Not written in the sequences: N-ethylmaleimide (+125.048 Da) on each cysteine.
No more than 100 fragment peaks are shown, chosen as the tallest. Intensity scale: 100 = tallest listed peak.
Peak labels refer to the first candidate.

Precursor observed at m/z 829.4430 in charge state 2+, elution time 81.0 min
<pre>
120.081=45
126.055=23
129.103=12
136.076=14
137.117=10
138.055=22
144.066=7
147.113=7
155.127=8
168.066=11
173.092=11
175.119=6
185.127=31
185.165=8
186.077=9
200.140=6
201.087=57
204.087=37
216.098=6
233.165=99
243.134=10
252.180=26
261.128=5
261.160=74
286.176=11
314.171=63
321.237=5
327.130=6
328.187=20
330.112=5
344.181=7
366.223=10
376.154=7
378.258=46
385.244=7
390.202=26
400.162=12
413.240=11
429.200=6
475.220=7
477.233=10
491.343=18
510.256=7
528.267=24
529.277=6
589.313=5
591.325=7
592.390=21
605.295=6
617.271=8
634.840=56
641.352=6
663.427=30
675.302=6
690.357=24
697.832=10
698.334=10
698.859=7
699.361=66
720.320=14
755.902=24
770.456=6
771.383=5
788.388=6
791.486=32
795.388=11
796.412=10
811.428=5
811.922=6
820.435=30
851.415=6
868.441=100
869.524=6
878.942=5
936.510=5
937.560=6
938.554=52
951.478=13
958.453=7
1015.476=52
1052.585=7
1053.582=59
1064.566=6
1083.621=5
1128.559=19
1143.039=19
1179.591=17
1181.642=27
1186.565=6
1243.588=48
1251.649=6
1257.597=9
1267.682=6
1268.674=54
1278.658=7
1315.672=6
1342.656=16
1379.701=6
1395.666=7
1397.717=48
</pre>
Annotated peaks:
mz,ion
233.165,a2
261.160,b2
699.361,y12++
1053.582,y9
634.840,y11++
1268.674,y11
938.554,y8
1397.717,y12
378.258,y3
120.081,immonium F
791.486,y7
185.127,y1
663.427,y6
820.435,parent-H2O++
1181.642,y10
390.202,b3
755.902,y13++
690.357,y12-H2O++
592.390,y5
491.343,y4
720.320,b6
286.176,internal ATI
173.092,internal AT
243.134,internal LE
477.233,b4
591.325,y10++
1379.701,y12-H2O
1251.649,y11-NH3
605.295,b5
216.098,internal SQ
321.237,y2
Peptide call: FLESQDFQATIGK(+8.01)R(+10.01) (very strong)
Theoretical neutral mass: 1656.8590 Da | Precursor error: +7.5 ppm | Share of listed intensity explained: 50% | Protein's organism: Drosophila melanogaster | Observed mass: 1656.871 Da

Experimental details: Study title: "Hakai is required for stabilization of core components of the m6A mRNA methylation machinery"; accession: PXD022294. The sample comes from Drosophila melanogaster. Sample conditions: strain: S2R+; material: cells; silac mix: Hakai knockdown (heavy) vs lacZ control knockdown (light), forward. Digestion protease: trypsin. Which instrument and fragmentation? Q Exactive Plus and HCD.